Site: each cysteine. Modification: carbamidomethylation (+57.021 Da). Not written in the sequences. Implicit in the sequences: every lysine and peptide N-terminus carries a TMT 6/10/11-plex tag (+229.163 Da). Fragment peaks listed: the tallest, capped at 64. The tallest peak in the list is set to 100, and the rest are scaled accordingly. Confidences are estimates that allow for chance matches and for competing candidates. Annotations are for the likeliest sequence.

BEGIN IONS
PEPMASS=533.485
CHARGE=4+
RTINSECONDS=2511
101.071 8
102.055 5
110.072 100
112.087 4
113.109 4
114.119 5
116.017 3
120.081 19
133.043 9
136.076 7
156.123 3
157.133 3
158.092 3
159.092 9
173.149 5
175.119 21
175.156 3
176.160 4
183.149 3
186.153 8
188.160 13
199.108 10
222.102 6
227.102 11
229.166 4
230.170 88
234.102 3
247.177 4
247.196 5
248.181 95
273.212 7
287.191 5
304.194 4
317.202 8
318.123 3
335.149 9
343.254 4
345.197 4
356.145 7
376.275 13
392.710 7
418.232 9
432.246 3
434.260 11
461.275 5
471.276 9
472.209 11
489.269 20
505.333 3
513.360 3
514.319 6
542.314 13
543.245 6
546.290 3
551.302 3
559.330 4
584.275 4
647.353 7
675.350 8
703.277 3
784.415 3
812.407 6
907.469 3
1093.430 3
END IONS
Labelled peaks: {"imm(E)": 102.055, "imm(H)": 110.072, "imm(R-NH3)": 112.087, "imm(F)": 120.081, "imm(C(cam))": 133.043, "y1-NH3": 158.092, "imm(W)": 159.092, "y1": 175.119, "intact tag": 230.170, "b1": 287.191, "y2-NH3": 318.123, "y2": 335.149, "int(PEE)": 356.145, "b2": 418.232, "a3": 461.275, "y3": 472.209, "b3": 489.269, "y4": 543.245, "b8++": 584.275, "a4": 647.353, "b4": 675.350, "y5": 703.277, "a5": 784.415, "b5": 812.407, "y8": 1093.430}
Shortlist:
- GMAWHPEEFNCAHCR 99%
Modified residues: only the fixed ones
Elemental formula: C88[13C]4H132N27[15N]O25S3
Matched intensity: 54%
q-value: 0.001
Neutral mass: 2129.911 Da
Cleavage: one end was not made by the enzyme

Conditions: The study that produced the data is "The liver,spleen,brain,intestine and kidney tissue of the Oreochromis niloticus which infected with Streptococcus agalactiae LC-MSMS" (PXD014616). The sample material stems from Oreochromis niloticus niloticus. Conditions of this sample: fraction: 10. Proteins were proteolysed with trypsin. Setup: Q Exactive, HCD.